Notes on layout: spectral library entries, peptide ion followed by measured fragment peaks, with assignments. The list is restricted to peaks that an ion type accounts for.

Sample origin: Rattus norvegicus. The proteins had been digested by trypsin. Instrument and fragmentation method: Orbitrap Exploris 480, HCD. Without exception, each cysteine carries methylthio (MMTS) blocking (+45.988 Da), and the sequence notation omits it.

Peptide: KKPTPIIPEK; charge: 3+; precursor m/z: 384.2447
129.102 | 24 b2^2
130.087 | 13 y1-NH3
147.113 | 25 y1
187.108 | 8 y3^2
219.147 | 7 b4-H2O^2
257.198 | 6 b2
258.145 | 10 y2-H2O
267.675 | 11 b5-H2O^2
268.169 | 13 b5-NH3^2
276.156 | 10 y2
276.679 | 10 b5^2
333.222 | 10 b6^2
348.716 | 17 y6^2
373.208 | 100 y3
486.293 | 36 y4
665.439 | 15 b6
696.426 | 7 y6
Posterior probability: 0.99

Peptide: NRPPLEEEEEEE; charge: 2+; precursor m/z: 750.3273
130.050 | 10 y1-H2O
148.060 | 52 y1
254.124 | 31 b2-NH3
259.092 | 100 y2-H2O
271.151 | 55 b2
277.102 | 16 y2
388.135 | 20 y3-H2O
406.143 | 5 y3
418.715 | 5 b7^2
437.241 | 3 int PPLE
483.239 | 15 b8^2
517.175 | 7 y4-H2O
538.754 | 4 b9-H2O^2
539.245 | 6 b9-NH3^2
547.760 | 20 b9^2
550.345 | 4 a5
566.282 | 3 int PPLEE
578.340 | 20 b5
603.274 | 3 b10-H2O^2
603.770 | 4 b10-NH3^2
612.280 | 13 b10^2
646.217 | 5 y5-H2O
676.804 | 7 b11^2
695.320 | 5 int PPLEEE
707.382 | 37 b6
808.430 | 5 a7
836.425 | 33 b7
948.439 | 3 b8-NH3
965.468 | 52 b8
1066.516 | 12 a9
1076.496 | 3 b9-H2O
1077.495 | 3 b9-H2O iso1
1094.511 | 67 b9
1195.563 | 15 a10
1206.525 | 4 b10-NH3
1211.486 | 6 y10-H2O
1223.554 | 72 b10
1229.508 | 22 y10
1324.600 | 5 a11
1352.598 | 21 b11
Posterior probability: 0.99

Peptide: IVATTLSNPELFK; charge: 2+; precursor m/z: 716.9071
120.081 | 6 F immonium
129.102 | 7 y1-H2O
130.087 | 4 y1-NH3
147.113 | 10 y1
173.092 | 5 int AT
185.092 | 5 int TT-H2O
185.165 | 100 a2
187.144 | 6 int TL-CO
203.102 | 5 int TT
213.160 | 77 b2
215.140 | 4 int TL
284.196 | 20 b3
294.182 | 8 y2
340.184 | 4 int PEL
341.146 | 3 int NPE
367.235 | 5 b4-H2O
385.244 | 5 b4
407.269 | 5 y3
468.282 | 8 b5-H2O
486.297 | 3 b5
515.787 | 3 y9-H2O^2
516.284 | 4 y9-NH3^2
601.829 | 9 y11-H2O^2
633.359 | 38 y5
651.359 | 4 y12-H2O^2
707.898 | 3 p-H2O^2
708.404 | 5 p-NH3^2
747.399 | 15 y6
834.438 | 47 y7
947.521 | 33 y8
1048.564 | 37 y9
1149.619 | 38 y10
1202.653 | 9 y11-H2O
1220.652 | 80 y11
1319.738 | 6 y12
Posterior probability: 0.99

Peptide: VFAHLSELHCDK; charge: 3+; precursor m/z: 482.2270
110.071 | 100 H immonium
120.081 | 35 F immonium
129.102 | 36 y1-H2O
130.086 | 41 y1-NH3
147.113 | 85 y1
262.140 | 12 y2
274.601 | 15 y4^2
322.186 | 13 int AHL
331.144 | 8 y5^2
356.174 | 11 int FAH
376.503 | 18 y9^3
400.185 | 12 y10^3
411.136 | 27 y3
449.207 | 12 y11^3
467.224 | 9 int HLSE
548.195 | 30 y4
555.248 | 8 y9-H2O^2
564.251 | 45 y9^2
599.770 | 30 y10^2
661.279 | 13 y5
673.304 | 12 y11^2
877.354 | 46 y7
990.437 | 46 y8
Posterior probability: 0.99